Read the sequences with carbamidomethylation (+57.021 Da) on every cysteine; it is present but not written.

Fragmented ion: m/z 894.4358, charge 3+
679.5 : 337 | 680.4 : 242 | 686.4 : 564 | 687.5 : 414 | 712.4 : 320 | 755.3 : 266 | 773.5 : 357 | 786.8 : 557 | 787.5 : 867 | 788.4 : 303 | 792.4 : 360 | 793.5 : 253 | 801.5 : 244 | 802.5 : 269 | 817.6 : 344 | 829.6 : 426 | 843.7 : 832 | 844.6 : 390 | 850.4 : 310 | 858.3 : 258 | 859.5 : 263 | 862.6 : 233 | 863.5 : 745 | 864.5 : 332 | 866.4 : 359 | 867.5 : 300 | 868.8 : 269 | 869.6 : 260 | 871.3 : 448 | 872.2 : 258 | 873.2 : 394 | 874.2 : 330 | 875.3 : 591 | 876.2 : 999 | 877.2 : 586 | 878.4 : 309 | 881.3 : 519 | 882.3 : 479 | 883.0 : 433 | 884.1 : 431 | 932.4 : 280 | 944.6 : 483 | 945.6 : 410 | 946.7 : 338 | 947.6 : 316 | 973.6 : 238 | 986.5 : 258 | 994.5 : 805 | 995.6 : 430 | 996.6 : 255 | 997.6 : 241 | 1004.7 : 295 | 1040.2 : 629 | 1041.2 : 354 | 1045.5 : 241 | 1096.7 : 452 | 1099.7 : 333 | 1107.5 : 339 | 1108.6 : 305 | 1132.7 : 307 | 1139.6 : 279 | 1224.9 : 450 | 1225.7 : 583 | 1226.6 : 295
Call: no confident match
Precursor neutral mass: 2680.286 Da

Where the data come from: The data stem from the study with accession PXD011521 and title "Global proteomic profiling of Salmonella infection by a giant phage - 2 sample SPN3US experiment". Peptides were generated by digestion with trypsin. The instrument in this experiment was LTQ Orbitrap Velos. The fragment scans are low resolution (about ±0.5 m/z).